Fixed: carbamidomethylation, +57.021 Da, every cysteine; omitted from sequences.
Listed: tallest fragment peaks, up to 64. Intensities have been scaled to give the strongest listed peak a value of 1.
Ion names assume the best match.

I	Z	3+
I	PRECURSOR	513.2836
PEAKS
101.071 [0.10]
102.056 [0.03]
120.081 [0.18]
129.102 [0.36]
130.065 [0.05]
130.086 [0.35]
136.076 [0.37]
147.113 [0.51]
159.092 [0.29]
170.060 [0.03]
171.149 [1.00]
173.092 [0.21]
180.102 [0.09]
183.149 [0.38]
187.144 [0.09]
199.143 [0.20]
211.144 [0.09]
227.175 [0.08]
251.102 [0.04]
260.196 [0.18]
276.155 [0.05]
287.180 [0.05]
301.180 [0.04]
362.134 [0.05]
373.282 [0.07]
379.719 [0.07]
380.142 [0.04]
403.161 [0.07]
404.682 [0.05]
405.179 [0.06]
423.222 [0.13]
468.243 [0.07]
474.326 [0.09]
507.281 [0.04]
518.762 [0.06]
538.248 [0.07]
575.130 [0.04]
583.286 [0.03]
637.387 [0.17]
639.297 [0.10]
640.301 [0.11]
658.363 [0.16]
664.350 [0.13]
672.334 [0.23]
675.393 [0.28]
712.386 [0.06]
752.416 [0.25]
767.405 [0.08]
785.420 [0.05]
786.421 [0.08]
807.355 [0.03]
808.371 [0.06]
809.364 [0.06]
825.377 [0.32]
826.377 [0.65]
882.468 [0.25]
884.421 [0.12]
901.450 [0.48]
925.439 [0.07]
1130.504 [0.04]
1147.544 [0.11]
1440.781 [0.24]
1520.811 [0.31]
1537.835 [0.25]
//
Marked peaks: y1 +K = 147.113, y2 +L = 260.196, y3 +L = 373.282, y3(2+) = 187.144, y4 +T = 474.326, y5 +Y = 637.387, y6 +D = 752.416, y11(2+) = 664.350, y12 +I = 1440.781, b2 +PI = 211.144, b5(2+) +RFS = 301.180, b6 +G = 658.363, b7 +Q = 786.421, b8 +D = 901.450, b10(2+) +YT = 583.286, y1-H2O = 129.102, y1-NH3 = 130.086, y12-NH3(2+) = 712.386, b8-NH3 = 884.421, b10-H2O = 1147.544, a2 = 183.149, p-H2O(3+) = 507.281, p = 1537.835, internal LL = 227.175, internal DYT-H2O = 362.134, internal DYT = 380.142, Imm-Q = 101.071, Imm-F = 120.081, Imm-Y = 136.076
Hits:
1. PIRFSGQDYTLLK (99%)
Formula: C71H112N18O20; Precursor error: -0.7 ppm; Share of listed intensity explained: 49%; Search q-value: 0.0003; From protein: Calpain-3 (capn3a, A0A8M6Z1H5); Protein positions: 29-41; Organism: Danio rerio; Neutral mass: 1536.829 Da

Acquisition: The sample derives from Danio rerio. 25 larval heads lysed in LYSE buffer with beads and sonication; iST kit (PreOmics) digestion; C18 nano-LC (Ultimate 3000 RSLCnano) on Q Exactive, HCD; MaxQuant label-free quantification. Conditions of this sample: material: larval heads. The proteins underwent trypsin digestion. Mass spectrometer used: Q Exactive. The software merged each recognised isotope cluster into one peak at charge 1.